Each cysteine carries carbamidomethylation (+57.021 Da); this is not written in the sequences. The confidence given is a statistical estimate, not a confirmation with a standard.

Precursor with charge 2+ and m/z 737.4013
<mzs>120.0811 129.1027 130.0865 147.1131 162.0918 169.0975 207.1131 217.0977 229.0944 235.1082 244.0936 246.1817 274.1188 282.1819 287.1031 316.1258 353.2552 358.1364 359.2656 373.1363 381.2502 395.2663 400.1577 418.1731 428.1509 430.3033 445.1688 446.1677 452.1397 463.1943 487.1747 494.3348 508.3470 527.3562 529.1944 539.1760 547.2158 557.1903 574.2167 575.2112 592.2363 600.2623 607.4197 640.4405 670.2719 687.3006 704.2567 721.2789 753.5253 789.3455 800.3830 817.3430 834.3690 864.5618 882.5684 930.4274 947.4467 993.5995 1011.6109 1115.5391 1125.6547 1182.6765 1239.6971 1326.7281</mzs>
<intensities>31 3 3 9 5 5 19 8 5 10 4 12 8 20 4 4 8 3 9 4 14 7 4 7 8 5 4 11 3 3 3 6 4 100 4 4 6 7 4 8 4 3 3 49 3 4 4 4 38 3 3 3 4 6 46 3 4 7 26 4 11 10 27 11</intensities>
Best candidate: FSGGNEEILPALVK
Confidence in the match: near certain, 99%
Not ruled out: nothing close
Modified residues: none | Formula: C67H108N16O21 | Theoretical neutral mass: 1472.7875 Da | Error: +0.4 ppm | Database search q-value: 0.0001 | Neutral mass: 1472.788 Da | Residues the ladder does not order: none
Assignments:
ion	m/z
y(5)	527.3562
y(6)	640.4405
y(8)	882.5684
y(7)	753.5253
F immonium	120.0811
y(12)	1239.6971
y(9)	1011.6109
int(LPA)	282.1819
a(2)	207.1131
int(PALV)	381.2502
y(2)	246.1817
y(13)	1326.7281
b(5)-NH3	446.1677
y(10)	1125.6547
y(11)	1182.6765
b(2)	235.1082
y(3)	359.2656
y(1)	147.1131
b(6)-NH3	575.2112
b(2)-H2O	217.0977
b(3)-H2O	274.1188
y(9)-H2O	993.5995
int(ILPA)	395.2663
y(8)-H2O	864.5618
int(PA)	169.0975
int(GGN)	229.0944
y(4)	430.3033
int(SGGN)	316.1258
int(NE)	244.0936
b(7)-NH3	704.2567
b(9)	947.4467
b(8)	834.3690
b(7)	721.2789
b(6)	592.2363
int(NEE)	373.1363
b(11)	1115.5391
b(8)-NH3	817.3430
y(1)-NH3	130.0865
int(GGNE)	358.1364
b(5)	463.1943
y(1)-H2O	129.1027
b(9)-NH3	930.4274

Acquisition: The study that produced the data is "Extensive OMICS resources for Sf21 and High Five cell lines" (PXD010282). The study's record names Spodoptera frugiperda and Trichoplusia ni. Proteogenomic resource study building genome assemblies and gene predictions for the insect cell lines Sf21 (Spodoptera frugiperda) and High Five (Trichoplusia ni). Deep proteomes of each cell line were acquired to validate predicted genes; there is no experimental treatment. Sample conditions: strain: High Five; material: cells; extract: tryptic peptides, high pH reversed-phase prefractionated; method: MaxQuant Andromeda peak list, HCD FTMS. Proteins were cut into peptides with trypsin. Where isotope peaks gave a fragment's charge, it was converted to its singly charged m/z.